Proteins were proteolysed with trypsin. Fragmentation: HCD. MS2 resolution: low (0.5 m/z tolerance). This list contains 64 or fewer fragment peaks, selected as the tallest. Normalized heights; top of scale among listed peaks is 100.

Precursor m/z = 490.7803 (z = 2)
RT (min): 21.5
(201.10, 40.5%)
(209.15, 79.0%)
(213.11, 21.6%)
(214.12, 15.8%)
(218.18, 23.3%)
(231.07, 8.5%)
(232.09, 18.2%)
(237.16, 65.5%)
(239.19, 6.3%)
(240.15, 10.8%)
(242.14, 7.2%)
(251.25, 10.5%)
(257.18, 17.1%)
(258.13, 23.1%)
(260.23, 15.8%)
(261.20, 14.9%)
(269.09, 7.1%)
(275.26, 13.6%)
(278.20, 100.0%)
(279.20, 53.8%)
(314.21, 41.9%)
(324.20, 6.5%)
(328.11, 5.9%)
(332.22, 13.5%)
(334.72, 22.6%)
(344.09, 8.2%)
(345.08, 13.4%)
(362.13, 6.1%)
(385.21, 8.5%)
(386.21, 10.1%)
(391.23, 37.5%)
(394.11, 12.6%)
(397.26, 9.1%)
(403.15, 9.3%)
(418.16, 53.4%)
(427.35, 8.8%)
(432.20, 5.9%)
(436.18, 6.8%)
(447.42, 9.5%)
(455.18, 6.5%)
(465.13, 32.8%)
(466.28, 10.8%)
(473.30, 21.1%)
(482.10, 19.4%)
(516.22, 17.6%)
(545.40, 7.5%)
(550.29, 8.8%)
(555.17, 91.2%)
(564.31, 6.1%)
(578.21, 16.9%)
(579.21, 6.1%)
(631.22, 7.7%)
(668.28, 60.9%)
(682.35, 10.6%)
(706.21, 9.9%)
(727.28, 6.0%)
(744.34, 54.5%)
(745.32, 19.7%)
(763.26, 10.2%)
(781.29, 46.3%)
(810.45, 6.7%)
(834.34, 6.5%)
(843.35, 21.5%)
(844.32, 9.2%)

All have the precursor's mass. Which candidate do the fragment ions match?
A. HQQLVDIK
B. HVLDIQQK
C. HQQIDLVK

B, that is, HVLDIQQK.

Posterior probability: 0.99
Ions assigned:
mz,ion
209.15,a2
237.16,b2
385.21,y3-H2O
403.15,y3
465.13,b4
466.28,b4 13C
516.22,y4
550.29,a5
578.21,b5
579.21,b5 13C
631.22,y5
706.21,b6
727.28,y6-NH3
744.34,y6
745.32,y6 13C
834.34,b7
843.35,y7
844.32,y7 13C